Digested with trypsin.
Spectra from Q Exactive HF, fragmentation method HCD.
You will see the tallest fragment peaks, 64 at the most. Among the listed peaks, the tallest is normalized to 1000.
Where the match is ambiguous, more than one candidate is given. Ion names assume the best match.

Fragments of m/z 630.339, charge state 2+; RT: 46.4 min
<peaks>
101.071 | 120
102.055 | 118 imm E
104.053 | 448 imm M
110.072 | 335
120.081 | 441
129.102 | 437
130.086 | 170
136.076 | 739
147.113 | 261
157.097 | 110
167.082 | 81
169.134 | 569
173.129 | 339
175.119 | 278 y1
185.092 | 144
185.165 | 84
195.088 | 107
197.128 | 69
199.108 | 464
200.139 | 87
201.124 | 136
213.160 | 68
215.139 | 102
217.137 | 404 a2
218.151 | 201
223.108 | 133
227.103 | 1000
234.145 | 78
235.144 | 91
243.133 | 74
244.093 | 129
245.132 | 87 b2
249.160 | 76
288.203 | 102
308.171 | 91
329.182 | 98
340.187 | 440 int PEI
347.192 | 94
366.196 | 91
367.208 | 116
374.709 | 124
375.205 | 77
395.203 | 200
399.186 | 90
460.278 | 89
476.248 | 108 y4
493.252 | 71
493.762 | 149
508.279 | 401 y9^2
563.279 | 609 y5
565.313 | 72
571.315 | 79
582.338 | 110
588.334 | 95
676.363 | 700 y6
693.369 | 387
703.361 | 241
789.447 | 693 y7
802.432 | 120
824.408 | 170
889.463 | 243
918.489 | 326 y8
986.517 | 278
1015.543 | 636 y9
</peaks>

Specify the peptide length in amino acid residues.
A total of 11 residues.

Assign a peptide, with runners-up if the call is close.
LMPEIISTAER (almost certain)

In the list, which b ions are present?
b2.

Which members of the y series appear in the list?
y1, y4, y5, y6, y7, y8 and y9.